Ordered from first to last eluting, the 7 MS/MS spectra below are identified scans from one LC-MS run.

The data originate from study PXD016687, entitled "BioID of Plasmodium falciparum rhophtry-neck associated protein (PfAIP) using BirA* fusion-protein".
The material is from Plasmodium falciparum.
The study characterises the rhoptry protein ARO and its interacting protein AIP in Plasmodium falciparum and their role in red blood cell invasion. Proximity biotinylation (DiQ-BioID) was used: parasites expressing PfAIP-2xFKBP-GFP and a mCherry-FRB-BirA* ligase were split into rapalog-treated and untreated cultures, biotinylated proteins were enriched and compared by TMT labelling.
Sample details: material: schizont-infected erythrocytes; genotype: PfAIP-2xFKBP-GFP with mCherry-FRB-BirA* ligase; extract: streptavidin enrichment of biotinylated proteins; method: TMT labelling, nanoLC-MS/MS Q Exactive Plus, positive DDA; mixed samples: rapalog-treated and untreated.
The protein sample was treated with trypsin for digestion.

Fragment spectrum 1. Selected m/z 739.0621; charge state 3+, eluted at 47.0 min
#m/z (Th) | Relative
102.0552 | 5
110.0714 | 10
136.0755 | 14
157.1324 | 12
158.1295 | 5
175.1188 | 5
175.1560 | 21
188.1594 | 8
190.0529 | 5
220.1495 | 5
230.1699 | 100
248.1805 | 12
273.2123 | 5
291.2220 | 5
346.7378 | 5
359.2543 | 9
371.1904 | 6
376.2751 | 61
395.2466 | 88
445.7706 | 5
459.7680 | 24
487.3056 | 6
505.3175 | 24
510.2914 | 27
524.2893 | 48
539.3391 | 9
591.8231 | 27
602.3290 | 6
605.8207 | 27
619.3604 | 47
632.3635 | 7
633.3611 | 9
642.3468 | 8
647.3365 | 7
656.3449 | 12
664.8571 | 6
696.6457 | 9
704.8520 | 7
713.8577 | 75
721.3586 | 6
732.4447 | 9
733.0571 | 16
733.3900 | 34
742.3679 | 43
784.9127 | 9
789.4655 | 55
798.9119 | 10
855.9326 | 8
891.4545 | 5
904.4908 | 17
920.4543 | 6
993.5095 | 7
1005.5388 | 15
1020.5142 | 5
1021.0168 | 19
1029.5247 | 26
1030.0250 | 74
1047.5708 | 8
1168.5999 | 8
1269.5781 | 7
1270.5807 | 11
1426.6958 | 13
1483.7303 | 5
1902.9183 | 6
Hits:
1. [TMT6plex]-SK[TMT6plex]DEEYTDGLNEK[TMT6plex] - very high, 99%
Identified fragments:
| m/z | ion |
|---|---|
| 376.2751 | y1 |
| 505.3175 | y2 |
| 619.3604 | y3 |
| 732.4447 | y4 |
| 789.4655 | y5 |
| 904.4908 | y6 |
| 1005.5388 | y7 |
| 1168.5999 | y8 |
| 395.2466 | b3++ |
| 459.7680 | b4++ |
| 1047.5708 | b5 |
| 524.2893 | b5++ |
| 605.8207 | b6++ |
| 656.3449 | b7++ |
| 1426.6958 | b8 |
| 713.8577 | b8++ |
| 1483.7303 | b9 |
| 742.3679 | b9++ |
| 798.9119 | b10++ |
| 855.9326 | b11++ |
| 920.4543 | b12++ |
| 487.3056 | y2-H2O |
| 602.3290 | y3-NH3 |
| 647.3365 | b7-H2O++ |
| 704.8520 | b8-H2O++ |
| 733.0571 | parent-H2O+++ |
| 733.3900 | parent-NH3+++ |
| 102.0552 | immonium E |
| 136.0755 | immonium Y |
| 230.1699 | cleaved tag |

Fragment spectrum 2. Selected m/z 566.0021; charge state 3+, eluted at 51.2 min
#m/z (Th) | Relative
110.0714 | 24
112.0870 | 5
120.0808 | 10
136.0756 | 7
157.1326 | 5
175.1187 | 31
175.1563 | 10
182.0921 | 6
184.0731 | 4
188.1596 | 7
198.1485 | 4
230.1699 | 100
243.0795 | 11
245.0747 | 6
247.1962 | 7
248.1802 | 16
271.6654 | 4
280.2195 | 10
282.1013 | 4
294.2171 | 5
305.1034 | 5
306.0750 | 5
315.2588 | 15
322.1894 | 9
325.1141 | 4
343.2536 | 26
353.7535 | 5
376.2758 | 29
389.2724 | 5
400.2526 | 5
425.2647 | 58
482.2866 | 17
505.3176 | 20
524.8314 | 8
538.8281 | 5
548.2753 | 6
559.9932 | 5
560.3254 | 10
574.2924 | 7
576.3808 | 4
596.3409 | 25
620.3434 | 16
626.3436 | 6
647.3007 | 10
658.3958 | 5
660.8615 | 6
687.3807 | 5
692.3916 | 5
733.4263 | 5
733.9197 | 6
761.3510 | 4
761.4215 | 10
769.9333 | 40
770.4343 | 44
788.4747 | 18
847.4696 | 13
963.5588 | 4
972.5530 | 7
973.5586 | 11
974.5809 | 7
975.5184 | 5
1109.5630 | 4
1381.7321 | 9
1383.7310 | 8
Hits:
1. [TMT6plex]-K[TMT6plex]FDNIDEK[TMT6plex] - very high, 99%
Identified fragments:
| m/z | ion |
|---|---|
| 376.2758 | y1 |
| 505.3176 | y2 |
| 620.3434 | y3 |
| 733.4263 | y4 |
| 847.4696 | y5 |
| 1109.5630 | y7 |
| 294.2171 | b1++ |
| 425.2647 | b3++ |
| 963.5588 | b4 |
| 482.2866 | b4++ |
| 538.8281 | b5++ |
| 596.3409 | b6++ |
| 660.8615 | b7++ |
| 559.9932 | parent-H2O+++ |
| 560.3254 | parent-NH3+++ |
| 120.0808 | immonium F |
| 230.1699 | cleaved tag |

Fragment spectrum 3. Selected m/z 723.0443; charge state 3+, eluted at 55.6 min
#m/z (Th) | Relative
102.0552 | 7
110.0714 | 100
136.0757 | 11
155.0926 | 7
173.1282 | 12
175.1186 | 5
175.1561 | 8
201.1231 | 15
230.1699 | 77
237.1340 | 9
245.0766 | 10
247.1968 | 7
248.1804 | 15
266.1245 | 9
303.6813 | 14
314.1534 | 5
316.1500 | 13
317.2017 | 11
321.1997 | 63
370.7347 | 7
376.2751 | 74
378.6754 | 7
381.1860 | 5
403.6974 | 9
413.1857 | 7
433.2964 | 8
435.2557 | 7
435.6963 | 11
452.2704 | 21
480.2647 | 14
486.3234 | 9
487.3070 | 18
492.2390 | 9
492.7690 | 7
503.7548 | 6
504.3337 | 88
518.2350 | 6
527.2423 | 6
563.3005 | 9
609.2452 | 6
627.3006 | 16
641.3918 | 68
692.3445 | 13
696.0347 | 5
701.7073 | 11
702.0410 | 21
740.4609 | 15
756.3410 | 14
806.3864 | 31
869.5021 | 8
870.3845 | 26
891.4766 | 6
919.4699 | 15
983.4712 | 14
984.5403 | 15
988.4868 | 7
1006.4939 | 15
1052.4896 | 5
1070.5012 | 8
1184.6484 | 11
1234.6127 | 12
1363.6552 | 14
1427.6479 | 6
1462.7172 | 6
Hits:
1. [TMT6plex]-SYM[Oxidation]ENISIDEVHQK[TMT6plex] - very high, 99%
Identified fragments:
| m/z | ion |
|---|---|
| 376.2751 | y1 |
| 504.3337 | y2 |
| 641.3918 | y3 |
| 321.1997 | y3++ |
| 740.4609 | y4 |
| 370.7347 | y4++ |
| 869.5021 | y5 |
| 435.2557 | y5++ |
| 492.7690 | y6++ |
| 1184.6484 | y8 |
| 317.2017 | b1 |
| 480.2647 | b2 |
| 627.3006 | b3 |
| 756.3410 | b4 |
| 870.3845 | b5 |
| 983.4712 | b6 |
| 1070.5012 | b7 |
| 1427.6479 | b10 |
| 486.3234 | y2-H2O |
| 487.3070 | y2-NH3 |
| 563.3005 | b3-CH4SO |
| 692.3445 | b4-CH4SO |
| 806.3864 | b5-CH4SO |
| 919.4699 | b6-CH4SO |
| 1052.4896 | b7-H2O |
| 1234.6127 | b9-CH4SO |
| 1363.6552 | b10-CH4SO |
| 1462.7172 | b11-CH4SO |
| 452.2704 | a2 |
| 701.7073 | parent-CH4SO+++ |
| 173.1282 | internal IS-CO |
| 201.1231 | internal IS |
| 237.1340 | internal VH |
| 245.0766 | internal DE |
| 266.1245 | internal HQ |
| 316.1500 | internal SID |
| 102.0552 | immonium E |
| 110.0714 | immonium H |
| 136.0757 | immonium Y |
| 230.1699 | cleaved tag |
| 702.0410 | parent-CH4SO+++ M+1 |

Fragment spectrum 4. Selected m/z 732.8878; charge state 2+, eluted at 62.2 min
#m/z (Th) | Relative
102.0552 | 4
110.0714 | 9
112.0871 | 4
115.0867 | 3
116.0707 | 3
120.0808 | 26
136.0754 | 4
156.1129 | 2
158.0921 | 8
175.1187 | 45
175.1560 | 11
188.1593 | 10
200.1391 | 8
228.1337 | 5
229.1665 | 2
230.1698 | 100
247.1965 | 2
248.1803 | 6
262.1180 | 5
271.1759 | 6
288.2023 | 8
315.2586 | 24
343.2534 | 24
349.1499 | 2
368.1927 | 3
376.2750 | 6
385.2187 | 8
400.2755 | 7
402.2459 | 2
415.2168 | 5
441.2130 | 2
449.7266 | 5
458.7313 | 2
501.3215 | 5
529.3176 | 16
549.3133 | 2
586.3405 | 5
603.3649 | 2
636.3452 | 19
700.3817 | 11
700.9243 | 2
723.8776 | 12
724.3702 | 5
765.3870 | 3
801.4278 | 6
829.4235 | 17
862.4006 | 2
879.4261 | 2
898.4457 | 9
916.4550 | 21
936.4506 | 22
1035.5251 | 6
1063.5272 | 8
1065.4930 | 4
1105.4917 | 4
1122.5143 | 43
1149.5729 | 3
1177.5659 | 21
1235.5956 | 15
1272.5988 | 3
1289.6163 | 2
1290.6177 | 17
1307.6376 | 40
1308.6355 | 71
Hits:
1. [TMT6plex]-IGEGNESFNIR - very high, 99%
Identified fragments:
| m/z | ion |
|---|---|
| 175.1187 | y1 |
| 288.2023 | y2 |
| 402.2459 | y3 |
| 549.3133 | y4 |
| 636.3452 | y5 |
| 765.3870 | y6 |
| 879.4261 | y7 |
| 936.4506 | y8 |
| 1065.4930 | y9 |
| 1122.5143 | y10 |
| 343.2534 | b1 |
| 400.2755 | b2 |
| 529.3176 | b3 |
| 586.3405 | b4 |
| 700.3817 | b5 |
| 829.4235 | b6 |
| 916.4550 | b7 |
| 1063.5272 | b8 |
| 1177.5659 | b9 |
| 158.0921 | y1-NH3 |
| 271.1759 | y2-NH3 |
| 385.2187 | y3-NH3 |
| 862.4006 | y7-NH3 |
| 1105.4917 | y10-NH3 |
| 898.4457 | b7-H2O |
| 315.2586 | a1 |
| 501.3215 | a3 |
| 801.4278 | a6 |
| 1035.5251 | a8 |
| 1149.5729 | a9 |
| 723.8776 | parent-H2O++ |
| 724.3702 | parent-NH3++ |
| 200.1391 | internal NI-CO |
| 228.1337 | internal NI |
| 262.1180 | internal FN |
| 349.1499 | internal SFN |
| 102.0552 | immonium E |
| 112.0871 | immonium R-NH3 |
| 120.0808 | immonium F |
| 230.1698 | cleaved tag |

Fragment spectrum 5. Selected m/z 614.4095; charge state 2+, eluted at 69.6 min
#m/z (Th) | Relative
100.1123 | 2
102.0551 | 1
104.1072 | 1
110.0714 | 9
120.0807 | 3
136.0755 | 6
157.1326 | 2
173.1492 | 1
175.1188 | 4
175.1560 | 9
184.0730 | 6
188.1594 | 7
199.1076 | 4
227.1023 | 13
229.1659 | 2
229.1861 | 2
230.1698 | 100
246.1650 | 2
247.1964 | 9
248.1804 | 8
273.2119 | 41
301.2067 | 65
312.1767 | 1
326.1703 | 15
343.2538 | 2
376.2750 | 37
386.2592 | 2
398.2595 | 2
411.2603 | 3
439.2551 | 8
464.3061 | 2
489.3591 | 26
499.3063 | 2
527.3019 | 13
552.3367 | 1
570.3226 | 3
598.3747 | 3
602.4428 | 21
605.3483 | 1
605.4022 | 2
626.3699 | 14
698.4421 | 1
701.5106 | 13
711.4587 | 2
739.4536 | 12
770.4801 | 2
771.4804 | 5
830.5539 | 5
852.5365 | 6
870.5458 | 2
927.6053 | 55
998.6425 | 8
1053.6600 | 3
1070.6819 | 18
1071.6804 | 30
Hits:
1. [TMT6plex]-APEVILK[TMT6plex] - very high, 98%
Identified fragments:
| m/z | ion |
|---|---|
| 376.2750 | y1 |
| 489.3591 | y2 |
| 602.4428 | y3 |
| 701.5106 | y4 |
| 830.5539 | y5 |
| 927.6053 | y6 |
| 464.3061 | y6++ |
| 301.2067 | b1 |
| 398.2595 | b2 |
| 527.3019 | b3 |
| 626.3699 | b4 |
| 739.4536 | b5 |
| 852.5365 | b6 |
| 273.2119 | a1 |
| 499.3063 | a3 |
| 598.3747 | a4 |
| 711.4587 | a5 |
| 605.4022 | parent-H2O++ |
| 199.1076 | internal PE-CO |
| 227.1023 | internal PE |
| 326.1703 | internal PEV |
| 439.2551 | internal PEVI |
| 552.3367 | internal PEVIL |
| 102.0551 | immonium E |
| 230.1698 | cleaved tag |

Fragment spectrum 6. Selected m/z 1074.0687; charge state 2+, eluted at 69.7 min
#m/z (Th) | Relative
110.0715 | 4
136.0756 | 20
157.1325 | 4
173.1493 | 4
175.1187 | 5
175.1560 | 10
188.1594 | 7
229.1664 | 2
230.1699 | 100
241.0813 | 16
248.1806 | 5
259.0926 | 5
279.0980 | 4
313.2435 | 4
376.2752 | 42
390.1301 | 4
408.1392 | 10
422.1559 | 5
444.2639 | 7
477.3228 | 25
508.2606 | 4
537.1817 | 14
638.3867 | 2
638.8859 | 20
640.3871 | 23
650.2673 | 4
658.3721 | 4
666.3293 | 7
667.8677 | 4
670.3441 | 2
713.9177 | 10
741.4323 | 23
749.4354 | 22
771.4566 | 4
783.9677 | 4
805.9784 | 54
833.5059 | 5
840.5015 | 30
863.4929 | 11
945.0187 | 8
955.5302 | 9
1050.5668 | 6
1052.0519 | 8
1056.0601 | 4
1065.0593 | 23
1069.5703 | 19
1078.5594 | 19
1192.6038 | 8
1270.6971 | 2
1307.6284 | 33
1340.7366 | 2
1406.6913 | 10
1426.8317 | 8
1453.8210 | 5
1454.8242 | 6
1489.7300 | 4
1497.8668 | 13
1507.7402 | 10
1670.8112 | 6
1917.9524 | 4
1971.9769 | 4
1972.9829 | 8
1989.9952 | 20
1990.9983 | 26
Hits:
1. [Acetyl]-SEYDIAK[TMT6plex]NDVTYTK[TMT6plex] - very high, 99%
Identified fragments:
| m/z | ion |
|---|---|
| 376.2752 | y1 |
| 477.3228 | y2 |
| 640.3871 | y3 |
| 741.4323 | y4 |
| 840.5015 | y5 |
| 955.5302 | y6 |
| 1069.5703 | y7 |
| 1426.8317 | y8 |
| 713.9177 | y8++ |
| 1497.8668 | y9 |
| 749.4354 | y9++ |
| 805.9784 | y10++ |
| 863.4929 | y11++ |
| 945.0187 | y12++ |
| 259.0926 | b2 |
| 422.1559 | b3 |
| 537.1817 | b4 |
| 650.2673 | b5 |
| 1078.5594 | b7 |
| 1192.6038 | b8 |
| 1307.6284 | b9 |
| 1406.6913 | b10 |
| 1507.7402 | b11 |
| 1670.8112 | b12 |
| 241.0813 | b2-H2O |
| 1489.7300 | b11-H2O |
| 1050.5668 | a7 |
| 1065.0593 | parent-H2O++ |
| 279.0980 | internal YD |
| 390.1301 | internal EYD-H2O |
| 408.1392 | internal EYD |
| 658.3721 | internal AK[TMT6plex]ND |
| 136.0756 | immonium Y |
| 230.1699 | cleaved tag |

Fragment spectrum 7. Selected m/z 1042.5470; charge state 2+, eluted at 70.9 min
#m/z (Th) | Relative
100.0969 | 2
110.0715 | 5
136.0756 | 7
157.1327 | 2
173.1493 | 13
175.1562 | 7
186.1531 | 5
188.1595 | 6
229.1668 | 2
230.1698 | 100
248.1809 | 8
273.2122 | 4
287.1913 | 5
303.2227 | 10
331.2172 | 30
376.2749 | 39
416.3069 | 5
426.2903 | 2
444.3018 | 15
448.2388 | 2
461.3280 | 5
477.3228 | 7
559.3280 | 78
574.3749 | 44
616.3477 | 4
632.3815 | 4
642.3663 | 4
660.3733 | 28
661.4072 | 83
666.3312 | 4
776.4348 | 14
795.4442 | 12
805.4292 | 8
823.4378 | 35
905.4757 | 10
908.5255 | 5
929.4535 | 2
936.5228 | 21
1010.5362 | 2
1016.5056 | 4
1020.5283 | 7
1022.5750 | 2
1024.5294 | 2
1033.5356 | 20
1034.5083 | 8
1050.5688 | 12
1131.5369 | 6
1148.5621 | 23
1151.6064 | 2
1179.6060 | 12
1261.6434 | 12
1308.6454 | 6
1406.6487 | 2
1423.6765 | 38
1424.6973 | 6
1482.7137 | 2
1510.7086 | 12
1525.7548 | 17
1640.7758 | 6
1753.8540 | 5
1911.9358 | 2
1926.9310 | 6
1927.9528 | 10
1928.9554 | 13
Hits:
1. [TMT6plex]-TLDTYINEEDSPTK[TMT6plex] - very high, 99%
Identified fragments:
| m/z | ion |
|---|---|
| 376.2749 | y1 |
| 477.3228 | y2 |
| 574.3749 | y3 |
| 661.4072 | y4 |
| 776.4348 | y5 |
| 905.4757 | y6 |
| 1034.5083 | y7 |
| 1148.5621 | y8 |
| 1261.6434 | y9 |
| 1424.6973 | y10 |
| 1525.7548 | y11 |
| 1640.7758 | y12 |
| 1753.8540 | y13 |
| 331.2172 | b1 |
| 444.3018 | b2 |
| 559.3280 | b3 |
| 660.3733 | b4 |
| 823.4378 | b5 |
| 936.5228 | b6 |
| 1050.5688 | b7 |
| 1179.6060 | b8 |
| 1308.6454 | b9 |
| 1423.6765 | b10 |
| 1510.7086 | b11 |
| 1016.5056 | y7-H2O |
| 1131.5369 | y8-NH3 |
| 426.2903 | b2-H2O |
| 642.3663 | b4-H2O |
| 805.4292 | b5-H2O |
| 1406.6487 | b10-NH3 |
| 303.2227 | a1 |
| 416.3069 | a2 |
| 632.3815 | a4 |
| 795.4442 | a5 |
| 908.5255 | a6 |
| 1022.5750 | a7 |
| 1151.6064 | a8 |
| 1482.7137 | a11 |
| 1033.5356 | parent-H2O++ |
| 136.0756 | immonium Y |
| 230.1698 | cleaved tag |